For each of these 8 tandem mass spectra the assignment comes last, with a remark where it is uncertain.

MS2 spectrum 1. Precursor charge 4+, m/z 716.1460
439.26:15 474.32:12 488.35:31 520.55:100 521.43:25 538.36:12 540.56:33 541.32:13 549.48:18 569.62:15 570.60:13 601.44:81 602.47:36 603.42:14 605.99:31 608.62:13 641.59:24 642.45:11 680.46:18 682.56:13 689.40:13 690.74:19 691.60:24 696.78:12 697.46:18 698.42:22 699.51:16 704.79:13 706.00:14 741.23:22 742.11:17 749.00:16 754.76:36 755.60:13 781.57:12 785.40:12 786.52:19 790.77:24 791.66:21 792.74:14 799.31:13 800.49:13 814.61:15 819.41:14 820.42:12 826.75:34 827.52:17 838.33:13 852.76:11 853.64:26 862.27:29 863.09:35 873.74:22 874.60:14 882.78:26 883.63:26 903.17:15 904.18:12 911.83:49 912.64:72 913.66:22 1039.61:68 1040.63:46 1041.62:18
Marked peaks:
- y4, 488.35
- y5, 601.44
- y7, 814.61
- y9, 1039.61
- y9^2, 520.55
- y14^2, 790.77
- y16^2, 882.78
- b14^2, 706.00
- b18^2, 911.83
- b5-NH3, 538.36
- y5 M+1, 602.47
- y9 M+1, 1040.63
First choice: AQ[+0.9840]ILQQAGTSVLAQANQVPQNVLSLLR - less likely, 15%; alternatively AQILQ[+0.9840]QAGTSVLAQANQVPQNVLSLLR - less likely, 10%; alternatively AQILQQ[+0.9840]AGTSVLAQANQVPQNVLSLLR - less likely, 5%

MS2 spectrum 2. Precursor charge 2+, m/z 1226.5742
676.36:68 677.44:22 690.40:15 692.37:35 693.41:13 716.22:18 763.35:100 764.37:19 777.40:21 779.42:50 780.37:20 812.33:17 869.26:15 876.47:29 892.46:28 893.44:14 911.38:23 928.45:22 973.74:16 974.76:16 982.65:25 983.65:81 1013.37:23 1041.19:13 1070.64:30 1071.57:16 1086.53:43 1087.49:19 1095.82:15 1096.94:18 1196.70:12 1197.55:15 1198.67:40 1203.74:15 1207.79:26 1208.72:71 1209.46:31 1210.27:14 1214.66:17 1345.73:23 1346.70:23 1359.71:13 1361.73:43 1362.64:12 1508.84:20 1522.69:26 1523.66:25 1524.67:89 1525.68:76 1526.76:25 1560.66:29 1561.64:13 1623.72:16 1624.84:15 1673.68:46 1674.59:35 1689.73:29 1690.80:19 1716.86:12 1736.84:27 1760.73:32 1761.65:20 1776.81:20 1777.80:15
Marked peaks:
- y6, 692.37
- y7, 779.42
- y8, 892.46
- y10, 1086.53
- y11, 1214.66
- y12, 1361.73
- y13, 1524.67
- y13^2, 763.35
- y14, 1623.72
- y15, 1736.84
- y18^2, 983.65
- y19^2, 1041.19
- b7, 716.22
- b9, 928.45
- b14, 1560.66
- b15, 1673.68
- b16, 1760.73
- y11-NH3, 1197.55
- b9-NH3, 911.38
- b8-NH3 or y14^2, 812.33
- y6 M+1, 693.41
- y7 M+1, 780.37
- y8 M+1, 893.44
- y10 M+1, 1087.49
- y12 M+1, 1362.64
- y13 M+1, 1525.68
- b14 M+1, 1561.64
- y14 M+1, 1624.84
- b15 M+1, 1674.59
- b16 M+1, 1761.65
First choice: NEQDGGDLVYFQGHISP[+15.9949]GIYAR - about even, 55%

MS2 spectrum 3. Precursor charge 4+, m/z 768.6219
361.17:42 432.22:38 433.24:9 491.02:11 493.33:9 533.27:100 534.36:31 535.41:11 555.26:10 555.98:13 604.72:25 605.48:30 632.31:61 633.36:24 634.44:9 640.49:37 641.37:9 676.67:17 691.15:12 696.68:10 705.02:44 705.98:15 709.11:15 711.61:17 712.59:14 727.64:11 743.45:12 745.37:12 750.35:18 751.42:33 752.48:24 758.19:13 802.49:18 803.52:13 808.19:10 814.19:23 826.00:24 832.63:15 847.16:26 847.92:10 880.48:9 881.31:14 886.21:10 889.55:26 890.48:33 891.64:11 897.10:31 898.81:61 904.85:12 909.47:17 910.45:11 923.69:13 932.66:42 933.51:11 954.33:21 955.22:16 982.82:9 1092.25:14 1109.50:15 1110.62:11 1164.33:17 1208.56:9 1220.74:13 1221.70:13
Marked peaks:
- y3, 361.17
- y4, 432.22
- y5, 533.27
- y6, 632.31
- y7, 745.37
- y8, 802.49
- y9, 889.55
- y15^2, 832.63
- y16^2, 897.10
- y17^2, 932.66
- b4, 493.33
- b8, 909.47
- b9^2, 491.02
- b10, 1109.50
- b10^2, 555.26
- b11, 1208.56
- b12^2, 640.49
- b13^2, 705.02
- b15^2, 826.00
- b16^2, 890.48
- b19^2, 1092.25
- b21^2, 1164.33
- b22^2, 1220.74
- y4 M+1, 433.24
- y5 M+1, 534.36
- y6 M+1, 633.36
- b8 M+1, 910.45
- b10 M+1, 1110.62
First choice: HEIISEAEAEVAEIQ[+0.9840]EQFQSGLVTAGER - highly likely, 90%

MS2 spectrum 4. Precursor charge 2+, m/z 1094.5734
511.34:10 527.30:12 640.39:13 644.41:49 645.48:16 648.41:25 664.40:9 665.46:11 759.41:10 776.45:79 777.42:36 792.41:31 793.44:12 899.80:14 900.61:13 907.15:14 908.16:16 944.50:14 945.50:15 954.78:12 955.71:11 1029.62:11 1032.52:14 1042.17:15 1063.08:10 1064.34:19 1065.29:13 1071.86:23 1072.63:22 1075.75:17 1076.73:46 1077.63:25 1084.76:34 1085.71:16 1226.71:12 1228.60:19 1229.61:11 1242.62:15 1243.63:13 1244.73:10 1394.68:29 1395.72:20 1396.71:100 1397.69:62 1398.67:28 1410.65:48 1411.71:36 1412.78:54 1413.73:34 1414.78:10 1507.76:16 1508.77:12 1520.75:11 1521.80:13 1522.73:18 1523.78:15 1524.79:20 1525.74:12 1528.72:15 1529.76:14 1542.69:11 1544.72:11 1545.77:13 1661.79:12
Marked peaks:
- y6, 644.41
- y9, 945.50
- y10, 1032.52
- y14, 1412.78
- y17^2, 908.16
- b4, 511.34
- b5, 648.41
- b6, 776.45
- b8, 944.50
- b14, 1544.72
- y14-H2O, 1394.68
- y15-H2O, 1522.73
- a9, 1029.62
- y7 or b6-NH3, 759.41
- b11-NH3 or y12-H2O, 1226.71
- y6 M+1, 645.48
- b6 M+1, 777.42
- y14-H2O M+1, 1395.72
- y14 M+1, 1413.73
- y15-H2O M+1, 1523.78
- b14 M+1, 1545.77
First choice: LFIHHQPAP[+15.9949]VSSVDLLGEGR - about even, 55%; alternatively LFIH[+15.9949]HQPAPVSSVDLLGEGR - less likely, 10%

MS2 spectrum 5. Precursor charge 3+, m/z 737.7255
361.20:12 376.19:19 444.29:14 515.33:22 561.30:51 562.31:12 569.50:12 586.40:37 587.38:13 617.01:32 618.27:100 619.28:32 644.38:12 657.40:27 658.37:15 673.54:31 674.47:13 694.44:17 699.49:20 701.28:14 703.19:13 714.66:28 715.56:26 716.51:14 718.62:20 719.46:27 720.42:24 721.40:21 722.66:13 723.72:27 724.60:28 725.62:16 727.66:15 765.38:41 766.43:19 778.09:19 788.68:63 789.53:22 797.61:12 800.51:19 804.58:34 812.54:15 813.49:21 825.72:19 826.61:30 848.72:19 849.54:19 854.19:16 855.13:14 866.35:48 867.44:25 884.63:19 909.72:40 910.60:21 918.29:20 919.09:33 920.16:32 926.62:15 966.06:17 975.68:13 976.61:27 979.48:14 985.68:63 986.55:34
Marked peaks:
- y2, 361.20
- y4, 561.30
- y5, 618.27
- y6, 765.38
- y7, 866.35
- y8, 979.48
- y13^2, 778.09
- y14^2, 813.49
- b3, 376.19
- b5, 586.40
- b6, 657.40
- b11^2, 617.01
- b12^2, 673.54
- b14^2, 797.61
- b14-H2O^2, 788.68
- y4 M+1, 562.31
- b5 M+1, 587.38
- y5 M+1, 619.28
- b6 M+1, 658.37
- y6 M+1, 766.43
- y7 M+1, 867.44
First choice: YVLPLASVNQFLTFGGE[+14.0157]WR - highly likely, 85%

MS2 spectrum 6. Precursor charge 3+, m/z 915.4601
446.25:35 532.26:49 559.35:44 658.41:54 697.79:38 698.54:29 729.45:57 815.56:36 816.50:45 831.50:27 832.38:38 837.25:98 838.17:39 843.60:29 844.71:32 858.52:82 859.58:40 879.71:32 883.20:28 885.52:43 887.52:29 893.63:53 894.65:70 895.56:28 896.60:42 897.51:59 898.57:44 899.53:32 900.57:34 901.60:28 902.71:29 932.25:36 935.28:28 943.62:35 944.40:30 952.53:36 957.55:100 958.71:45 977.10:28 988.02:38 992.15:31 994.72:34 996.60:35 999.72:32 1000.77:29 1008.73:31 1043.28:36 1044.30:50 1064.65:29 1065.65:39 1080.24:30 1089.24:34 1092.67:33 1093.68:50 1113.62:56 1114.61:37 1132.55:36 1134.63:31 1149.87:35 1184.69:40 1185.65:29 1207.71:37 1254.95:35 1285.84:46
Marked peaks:
- y4, 446.25
- y5, 559.35
- y6, 658.41
- y7, 729.45
- y8, 858.52
- y9, 957.55
- y11, 1113.62
- y12, 1184.69
- y14^2, 697.79
- y19^2, 988.02
- y21^2, 1089.24
- b15^2, 816.50
- b17^2, 894.65
- b19^2, 1008.73
- b20^2, 1044.30
- b21^2, 1093.68
- b23^2, 1207.71
- b25^2, 1285.84
- y21-H2O^2, 1080.24
- b18-H2O^2, 935.28
- y8 M+1, 859.58
- y9 M+1, 958.71
- y11 M+1, 1114.61
- y12 M+1, 1185.65
First choice: FSP[+15.9949]GYMAMAHQLPIAGVVEAVIDGVR - less likely, 35%; alternatively FSPGYMAMTHNLPIAGVVEAVIDGVR - less likely, 30%; alternatively FSPGYM[+15.9949]AMAHQLPIAGVVEAVIDGVR - less likely, 5%

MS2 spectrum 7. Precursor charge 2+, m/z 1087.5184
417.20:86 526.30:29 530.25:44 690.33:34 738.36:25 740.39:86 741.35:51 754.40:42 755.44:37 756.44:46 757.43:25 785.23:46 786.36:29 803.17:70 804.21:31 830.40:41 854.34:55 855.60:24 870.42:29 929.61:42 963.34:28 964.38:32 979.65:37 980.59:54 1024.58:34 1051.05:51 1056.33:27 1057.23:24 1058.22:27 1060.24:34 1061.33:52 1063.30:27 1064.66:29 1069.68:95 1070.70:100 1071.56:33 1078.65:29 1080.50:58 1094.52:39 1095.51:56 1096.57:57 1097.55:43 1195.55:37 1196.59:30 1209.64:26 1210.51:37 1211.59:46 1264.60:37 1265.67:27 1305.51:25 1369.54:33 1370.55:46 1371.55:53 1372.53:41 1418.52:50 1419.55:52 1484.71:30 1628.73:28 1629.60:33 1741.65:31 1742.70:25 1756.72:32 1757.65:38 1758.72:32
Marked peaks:
- y4, 530.25
- y6, 756.44
- y7, 870.42
- y9, 1096.57
- y10, 1211.59
- y11, 1371.55
- y12, 1484.71
- y17^2, 980.59
- b7, 690.33
- b9, 963.34
- b13, 1418.52
- y6-H2O, 738.36
- b8-H2O, 785.23
- y3 or b4, 417.20
- y15 or b16, 1757.65
- prec-H2O^2, 1078.65
- y6 M+1, 757.43
- b8-H2O M+1, 786.36
- y9 M+1, 1097.55
- y11 M+1, 1372.53
- b13 M+1, 1419.55
First choice: DVTTGDTLC[+57.0215]DPENP[+15.9949]IILER - more likely than not, 65%

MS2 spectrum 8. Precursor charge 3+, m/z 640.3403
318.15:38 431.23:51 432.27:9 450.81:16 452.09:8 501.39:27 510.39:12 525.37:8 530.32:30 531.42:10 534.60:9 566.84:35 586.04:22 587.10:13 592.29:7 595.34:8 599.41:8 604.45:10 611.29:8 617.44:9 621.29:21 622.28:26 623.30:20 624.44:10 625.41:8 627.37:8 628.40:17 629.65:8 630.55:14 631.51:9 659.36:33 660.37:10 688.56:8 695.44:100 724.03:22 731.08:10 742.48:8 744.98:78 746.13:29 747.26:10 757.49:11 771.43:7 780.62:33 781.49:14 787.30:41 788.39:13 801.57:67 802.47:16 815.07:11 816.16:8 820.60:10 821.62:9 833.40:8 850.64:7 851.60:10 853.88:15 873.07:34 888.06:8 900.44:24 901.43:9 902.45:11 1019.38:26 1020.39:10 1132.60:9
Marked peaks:
- y2, 318.15
- y3, 431.23
- y4, 530.32
- y5, 659.36
- y6, 787.30
- y7, 900.44
- y7^2, 450.81
- b7, 833.40
- b9, 1019.38
- b9^2, 510.39
- b10, 1132.60
- b10^2, 566.84
- b12^2, 695.44
- b13^2, 744.98
- b14^2, 801.57
- b15^2, 873.07
- b9-H2O^2, 501.39
- y3 M+1, 432.27
- y4 M+1, 531.42
- y5 M+1, 660.37
- y6 M+1, 788.39
- y7 M+1, 901.43
- b9 M+1, 1020.39
First choice: FEINELSSVIQEVLE[+14.0157]R - highly likely, 90%

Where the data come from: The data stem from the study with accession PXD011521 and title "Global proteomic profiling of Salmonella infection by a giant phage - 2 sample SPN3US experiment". The study profiles the proteome of Salmonella enterica serovar Typhimurium cells infected with the giant phage SPN3US. It compares them with an uninfected culture at 20 minutes post infection. Each sample's gel lane was cut into six slices that were analysed separately. Cells pelleted and boiled in SDS buffer; SDS-PAGE with six gel slices per lane; TCEP reduction, iodoacetamide alkylation, trypsin digestion; label-free HPLC-ESI-MS/MS on an LTQ Orbitrap Velos Pro. Cleavage enzyme: trypsin. MS/MS acquired on LTQ Orbitrap Velos. Fragments were measured at unit resolution, so match them within 0.5 m/z.